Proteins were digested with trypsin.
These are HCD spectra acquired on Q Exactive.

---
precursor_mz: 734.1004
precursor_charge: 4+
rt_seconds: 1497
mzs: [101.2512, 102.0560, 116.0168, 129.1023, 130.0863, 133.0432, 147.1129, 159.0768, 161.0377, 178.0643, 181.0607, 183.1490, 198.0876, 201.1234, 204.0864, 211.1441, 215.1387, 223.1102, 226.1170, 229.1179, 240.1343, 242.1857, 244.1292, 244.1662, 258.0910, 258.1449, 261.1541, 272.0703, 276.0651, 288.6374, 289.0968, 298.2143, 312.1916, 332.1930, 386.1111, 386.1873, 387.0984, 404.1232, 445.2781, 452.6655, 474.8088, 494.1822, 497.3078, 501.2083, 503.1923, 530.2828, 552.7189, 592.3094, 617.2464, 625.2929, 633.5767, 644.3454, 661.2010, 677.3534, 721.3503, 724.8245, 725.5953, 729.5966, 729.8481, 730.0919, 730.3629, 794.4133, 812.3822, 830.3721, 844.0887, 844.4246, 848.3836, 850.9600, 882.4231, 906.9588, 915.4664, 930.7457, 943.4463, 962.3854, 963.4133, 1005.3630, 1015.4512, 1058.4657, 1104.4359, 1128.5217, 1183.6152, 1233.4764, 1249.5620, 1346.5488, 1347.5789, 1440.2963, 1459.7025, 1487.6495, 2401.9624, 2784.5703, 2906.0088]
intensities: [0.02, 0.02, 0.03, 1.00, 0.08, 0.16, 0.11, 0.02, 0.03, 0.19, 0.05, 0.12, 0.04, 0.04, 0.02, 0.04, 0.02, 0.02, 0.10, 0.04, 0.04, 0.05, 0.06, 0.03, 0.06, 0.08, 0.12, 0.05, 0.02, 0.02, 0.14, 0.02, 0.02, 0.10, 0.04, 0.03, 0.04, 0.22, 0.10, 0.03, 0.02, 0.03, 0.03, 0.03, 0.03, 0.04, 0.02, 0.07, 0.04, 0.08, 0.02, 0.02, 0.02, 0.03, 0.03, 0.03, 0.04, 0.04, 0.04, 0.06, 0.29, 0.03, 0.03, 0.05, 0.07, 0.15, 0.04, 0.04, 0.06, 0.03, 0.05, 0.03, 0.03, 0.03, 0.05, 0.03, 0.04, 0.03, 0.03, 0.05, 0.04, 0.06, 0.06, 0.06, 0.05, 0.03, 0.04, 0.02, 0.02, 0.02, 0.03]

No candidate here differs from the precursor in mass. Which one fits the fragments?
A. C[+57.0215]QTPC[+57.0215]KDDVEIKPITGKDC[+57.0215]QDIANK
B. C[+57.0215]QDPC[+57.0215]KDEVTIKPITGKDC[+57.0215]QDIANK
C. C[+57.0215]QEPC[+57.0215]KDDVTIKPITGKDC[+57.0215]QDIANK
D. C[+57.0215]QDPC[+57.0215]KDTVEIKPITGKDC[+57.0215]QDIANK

Best fit: D

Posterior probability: 0.99
Ions assigned: 102.0560 Imm-E, 129.1023 y1-H2O, 130.0863 y1-NH3, 133.0432 a1, 147.1129 y1, 159.0768 internal-TG, 183.1490 internal-PI-CO, 201.1234 internal-TV, 211.1441 internal-PI, 215.1387 internal-IT, 229.1179 internal-VE, 242.1857 internal-IK, 244.1292 y2-NH3, 258.0910 internal-PC[+57.0215], 261.1541 y2, 272.0703 b2-NH3, 276.0651 internal-DC[+57.0215], 289.0968 b2, 312.1916 internal-PIT, 332.1930 y3, 386.1111 b3-H2O, 387.0984 b3-NH3, 404.1232 b3, 445.2781 y4, 452.6655 b7²⁺, 494.1822 b8-H2O²⁺, 497.3078 internal-PITGK, 501.2083 internal-DPC[+57.0215]K, 503.1923 b8²⁺, 552.7189 b9²⁺, 617.2464 b10²⁺, 625.2929 y11²⁺, 661.2010 b5, 677.3534 y18³⁺, 721.3503 y13-H2O²⁺, 729.5966 p-H2O⁴⁺, 729.8481 p-NH3⁴⁺, 730.3629 y13²⁺, 794.4133 y14²⁺, 830.3721 b21³⁺, 844.0887 y22³⁺, 844.4246 y22³⁺ 13C, 848.3836 y7, 850.9600 y15²⁺, 882.4231 y23³⁺, 906.9588 y16-NH3²⁺, 915.4664 y16²⁺, 963.4133 y8, 1005.3630 b8, 1104.4359 b9, 1233.4764 b10, 1249.5620 y11, 1346.5488 b11, 1459.7025 y13